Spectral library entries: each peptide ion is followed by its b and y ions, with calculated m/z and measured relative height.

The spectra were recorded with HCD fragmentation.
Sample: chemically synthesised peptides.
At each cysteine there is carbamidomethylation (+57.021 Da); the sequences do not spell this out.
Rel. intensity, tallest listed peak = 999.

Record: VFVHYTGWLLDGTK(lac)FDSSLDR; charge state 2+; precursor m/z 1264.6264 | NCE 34
175.119 (999) = y1+
247.144 (374) = b2+
483.271 (534) = b4+
577.294 (993) = y5+
646.335 (244) = b5+
747.382 (116) = b6+
839.389 (136) = y7+
990.483 (186) = b8+
1039.505 (112) = y8+
1197.575 (841) = y10+
1312.602 (208) = y11+
1425.686 (287) = y12+
1538.770 (203) = y13+
1724.849 (133) = y14+
1781.870 (149) = y15+
1882.918 (119) = y16+

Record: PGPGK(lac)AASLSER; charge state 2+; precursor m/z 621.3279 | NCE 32
155.081 (138) = b2+
175.119 (490) = y1+
304.162 (53) = y2+
309.156 (74) = b4+
326.177 (70) = b7++
367.196 (7) = y7++
391.194 (124) = y3+
426.235 (119) = b9++
504.278 (118) = y4+
509.272 (276) = b5+
544.291 (999) = y10++
572.801 (208) = y11++
580.309 (93) = b6+
591.310 (186) = y5+
651.346 (64) = b7+
662.347 (330) = y6+
733.384 (637) = y7+
938.494 (6) = b10+
990.521 (98) = y9+
1087.574 (48) = y10+
1144.596 (108) = y11+

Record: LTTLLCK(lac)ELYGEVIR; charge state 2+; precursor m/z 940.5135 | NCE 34
175.119 (517) = y1+
215.139 (437) = b2+
288.203 (198) = y2+
316.187 (387) = b3+
387.271 (273) = y3+
425.245 (41) = y7++
429.271 (244) = b4+
516.314 (116) = y4+
542.355 (62) = b5+
573.336 (761) = y5+
736.399 (813) = y6+
849.483 (709) = y7+
978.525 (999) = y8+
1178.642 (973) = y9+

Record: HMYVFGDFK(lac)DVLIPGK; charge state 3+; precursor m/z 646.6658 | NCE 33
147.113 (201) = y1+
204.134 (228) = y2+
269.107 (122) = b2+
301.187 (999) = y3+
414.271 (107) = y4+
432.170 (89) = b3+
471.287 (36) = y8++
527.355 (42) = y5+
531.238 (180) = b4+
678.307 (88) = b5+
706.321 (109) = b11++
735.328 (39) = b6+
741.451 (61) = y7+
850.355 (212) = b7+
997.424 (134) = b8+
1312.567 (136) = b10+
1411.635 (40) = b11+

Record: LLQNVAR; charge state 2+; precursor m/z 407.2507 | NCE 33
175.119 (301) = y1+
227.175 (83) = b2+
246.156 (132) = y2+
345.224 (87) = y3+
459.267 (373) = y4+
587.326 (999) = y5+
639.382 (35) = b6+
700.410 (366) = y6+

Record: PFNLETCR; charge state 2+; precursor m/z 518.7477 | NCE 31
175.119 (187) = y1+
245.128 (346) = b2+
335.150 (55) = y2+
359.171 (293) = b3+
436.197 (196) = y3+
565.240 (293) = y4+
601.298 (21) = b5+
678.324 (336) = y5+
702.346 (9) = b6+
792.367 (999) = y6+
939.435 (489) = y7+

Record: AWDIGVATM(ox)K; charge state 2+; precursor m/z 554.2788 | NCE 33
147.113 (350) = y1+
258.124 (999) = b2+
294.148 (266) = y2+
373.151 (987) = b3+
395.196 (359) = y3+
466.233 (352) = y4+
543.256 (35) = b5+
565.301 (125) = y5+
622.323 (790) = y6+
642.325 (13) = b6+
735.407 (341) = y7+
850.434 (661) = y8+

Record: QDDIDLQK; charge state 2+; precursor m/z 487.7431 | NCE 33
147.113 (479) = y1+
244.093 (163) = b2+
275.171 (268) = y2+
308.687 (10) = y5++
359.120 (65) = b3+
388.255 (360) = y3+
472.204 (11) = b4+
503.282 (999) = y4+
587.231 (43) = b5+
616.366 (240) = y5+
700.315 (30) = b6+
731.393 (273) = y6+
828.373 (21) = b7+
846.420 (169) = y7+

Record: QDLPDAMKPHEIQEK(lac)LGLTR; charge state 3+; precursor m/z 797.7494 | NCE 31
175.119 (165) = y1+
244.093 (999) = b2+
276.167 (56) = y2+
357.177 (519) = b3+
380.240 (9) = y6++
389.251 (34) = y3+
446.272 (256) = y4+
508.790 (6) = y8++
559.356 (153) = y5+
565.332 (18) = y9++
567.274 (9) = b10++
569.257 (3) = b5+
631.795 (8) = b11++
688.337 (8) = b12++
698.383 (131) = y11++
746.910 (299) = y12++
759.472 (138) = y6+
771.334 (9) = b7+
810.957 (114) = y13++
816.888 (12) = b14++
876.477 (97) = y14++
888.515 (182) = y7+
899.429 (23) = b8+
911.996 (205) = y15++
969.509 (156) = y16++
1016.573 (346) = y8+
1018.036 (892) = y17++
1074.578 (112) = y18++
1129.658 (139) = y9+
1132.091 (26) = y19++
1258.700 (59) = y10+
1395.759 (55) = y11+
1492.812 (488) = y12+
1620.907 (22) = y13+